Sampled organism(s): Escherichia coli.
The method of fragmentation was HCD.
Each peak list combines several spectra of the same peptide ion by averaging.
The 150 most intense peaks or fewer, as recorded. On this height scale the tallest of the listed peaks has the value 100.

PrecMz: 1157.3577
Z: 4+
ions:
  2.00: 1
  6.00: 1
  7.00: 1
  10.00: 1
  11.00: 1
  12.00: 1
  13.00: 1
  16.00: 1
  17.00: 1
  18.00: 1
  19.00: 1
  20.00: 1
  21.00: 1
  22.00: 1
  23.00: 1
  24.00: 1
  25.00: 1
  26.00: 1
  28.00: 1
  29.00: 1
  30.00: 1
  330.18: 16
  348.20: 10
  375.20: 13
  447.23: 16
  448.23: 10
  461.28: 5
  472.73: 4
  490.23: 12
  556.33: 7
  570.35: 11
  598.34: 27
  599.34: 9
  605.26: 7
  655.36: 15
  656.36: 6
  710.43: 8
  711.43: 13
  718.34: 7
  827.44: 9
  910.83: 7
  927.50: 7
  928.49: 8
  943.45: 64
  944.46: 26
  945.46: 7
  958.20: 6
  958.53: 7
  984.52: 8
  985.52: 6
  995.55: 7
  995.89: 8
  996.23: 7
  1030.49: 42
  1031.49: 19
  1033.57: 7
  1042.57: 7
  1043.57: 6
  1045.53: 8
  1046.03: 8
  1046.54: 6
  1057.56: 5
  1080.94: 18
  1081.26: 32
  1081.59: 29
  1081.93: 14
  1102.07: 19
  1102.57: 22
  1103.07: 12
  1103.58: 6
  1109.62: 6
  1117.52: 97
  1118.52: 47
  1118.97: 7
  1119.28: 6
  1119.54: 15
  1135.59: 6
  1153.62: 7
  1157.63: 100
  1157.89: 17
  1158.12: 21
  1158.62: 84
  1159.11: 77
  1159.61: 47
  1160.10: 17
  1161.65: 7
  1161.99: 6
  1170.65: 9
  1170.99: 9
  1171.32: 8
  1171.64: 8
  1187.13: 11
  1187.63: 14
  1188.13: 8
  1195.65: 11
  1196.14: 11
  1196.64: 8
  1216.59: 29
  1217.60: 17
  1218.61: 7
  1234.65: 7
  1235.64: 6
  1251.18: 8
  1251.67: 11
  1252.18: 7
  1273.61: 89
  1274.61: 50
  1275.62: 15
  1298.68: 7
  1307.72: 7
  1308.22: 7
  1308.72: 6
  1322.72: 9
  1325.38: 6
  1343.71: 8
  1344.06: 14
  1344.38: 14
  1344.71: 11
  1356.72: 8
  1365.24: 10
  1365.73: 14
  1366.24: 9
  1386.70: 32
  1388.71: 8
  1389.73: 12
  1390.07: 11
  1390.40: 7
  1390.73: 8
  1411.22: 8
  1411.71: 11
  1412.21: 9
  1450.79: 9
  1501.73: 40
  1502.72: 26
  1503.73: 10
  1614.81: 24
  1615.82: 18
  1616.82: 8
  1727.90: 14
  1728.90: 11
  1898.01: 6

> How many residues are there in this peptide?
Residue count: 43.

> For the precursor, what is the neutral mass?
Mass (neutral) 4625.402 Da, computed as (m/z − 1.00728) × 4.

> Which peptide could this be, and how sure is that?
FSIIHGPFSALGEYVAERDLIGKIDGILLDLGVSSPQLDDAER - near certain, 99%

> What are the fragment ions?
1117.52 (y10+), 1273.61 (y12+), 943.45 (y8+), 1274.61 (y12+ isotope), 1118.52 (y10+ isotope), 1030.49 (y9+), 1501.73 (y14+), 1386.70 (y13+), 1216.59 (y11+), 598.34 (b5+), 1502.72 (y14+ isotope), 944.46 (y8+ isotope), 1614.81 (y15+), 1102.57 (b20++ isotope), 1031.49 (y9+ isotope), 1102.07 (b20++), 1615.82 (y15+ isotope), 1217.60 (y11+ isotope), 330.18 (b3-H2O+), 1275.62 (y12+ 2nd isotope), 655.36 (b6+), 1119.54 (y10+ 2nd isotope), 1365.73 (b25++ isotope), 1187.63 (b22++ isotope), 1344.38 (y38+++ 2nd isotope), 1727.90 (y16+), 1344.06 (y38+++ isotope), 375.20 (y3+), 1103.07 (b20++ 2nd isotope), 490.23 (y4+), 570.35 (a5+), 1344.71 (y38+++ 3rd isotope), 1251.67 (b23++ isotope), 1728.90 (y16+ isotope), 1187.13 (b22++), 1503.73 (y14+ 2nd isotope), 1365.24 (b25++), 348.20 (b3+), 1366.24 (b25++ 2nd isotope), 599.34 (b5+ isotope), 1170.65 (b11+), 1188.13 (b22++ 2nd isotope), 1171.64 (b11+ isotope), 1045.53 (b19++), 1356.72 (b13+), 1251.18 (b23++), 1616.82 (y15+ 2nd isotope), 1046.03 (b19++ isotope), 1343.71 (y38+++), 718.34 (y6+), 945.46 (y8+ 2nd isotope), 1308.22 (b24++ isotope), 605.26 (y5+), 1307.72 (b24++), 1252.18 (b23++ 2nd isotope), 1218.61 (y11+ 2nd isotope), 1308.72 (b24++ 2nd isotope), 1103.58 (b20++ 3rd isotope), 1046.54 (b19++ 2nd isotope), 1898.01 (y18+), 656.36 (b6+ isotope), 1057.56 (b10+), 461.28 (b4+)

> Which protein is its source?
Ribosomal RNA small subunit methyltransferase H (rsmH, P60390), residues 72 to 114.

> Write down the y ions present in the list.
y3, y4, y5, y6, y8, y9, y10, y11, y12, y13, y14, y15, y16, y18 and y38.

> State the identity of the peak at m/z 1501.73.
That's y14+ at m/z 1501.73, in other words the last 14 residues (DLGVSSPQLDDAER), charge 1+.

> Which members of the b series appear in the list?
b3, b4, b5, b6, b10, b11, b13, b19, b20, b22, b23, b24 and b25.